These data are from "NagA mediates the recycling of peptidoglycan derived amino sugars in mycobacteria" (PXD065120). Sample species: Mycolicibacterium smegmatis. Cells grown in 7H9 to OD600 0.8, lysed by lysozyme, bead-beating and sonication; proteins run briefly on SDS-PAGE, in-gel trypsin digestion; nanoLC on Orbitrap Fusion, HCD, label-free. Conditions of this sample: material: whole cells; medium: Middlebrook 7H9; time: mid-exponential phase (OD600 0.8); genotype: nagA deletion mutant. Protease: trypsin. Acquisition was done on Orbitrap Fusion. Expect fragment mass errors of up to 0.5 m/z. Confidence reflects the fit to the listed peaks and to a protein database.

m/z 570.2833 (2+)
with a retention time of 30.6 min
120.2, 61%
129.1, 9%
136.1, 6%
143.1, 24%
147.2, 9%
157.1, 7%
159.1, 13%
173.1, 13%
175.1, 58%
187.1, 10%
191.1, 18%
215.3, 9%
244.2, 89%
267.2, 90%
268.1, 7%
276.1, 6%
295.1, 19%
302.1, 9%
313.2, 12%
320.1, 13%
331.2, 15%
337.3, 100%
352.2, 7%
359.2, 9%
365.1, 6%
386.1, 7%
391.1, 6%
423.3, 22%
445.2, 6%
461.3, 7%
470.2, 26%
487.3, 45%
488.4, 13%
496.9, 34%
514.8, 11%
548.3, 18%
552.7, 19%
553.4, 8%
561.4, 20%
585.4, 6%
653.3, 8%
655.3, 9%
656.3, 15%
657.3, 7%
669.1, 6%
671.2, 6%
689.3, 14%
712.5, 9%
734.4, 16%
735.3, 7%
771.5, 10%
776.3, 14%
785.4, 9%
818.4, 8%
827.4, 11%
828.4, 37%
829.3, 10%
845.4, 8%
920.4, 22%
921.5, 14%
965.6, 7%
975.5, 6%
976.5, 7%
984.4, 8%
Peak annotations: y1 +R 175.1, y2 +R 331.2, y4 +GV 487.3, y6 2+ +AD 337.3, y8 +GD 845.4, y8 2+ 423.3, y9 2+ +F 496.9, b2 +FF 295.1, b3 +G 352.2, b6 +DAD 653.3, b9 +GVR 965.6, y1-H2O 157.1, y2-H2O 313.2, y4-NH3 470.2, y5-NH3 585.4, y6-H2O 655.3, y6-NH3 656.3, y8-H2O 827.4, y8-NH3 828.4, y9-NH3 975.5, a2 267.2, precursor-H2O 2+ 561.4, y4 13C 488.4, y6-NH3 13C 657.3, y8-NH3 13C 829.3
Matches: {"FFGDADGVRR": "99%"}
Modified residues: none
Formula: C50H74N16O15
Precursor mass error: +0.1 ppm
Bond coverage: 7 of 9
Organism: Mycolicibacterium smegmatis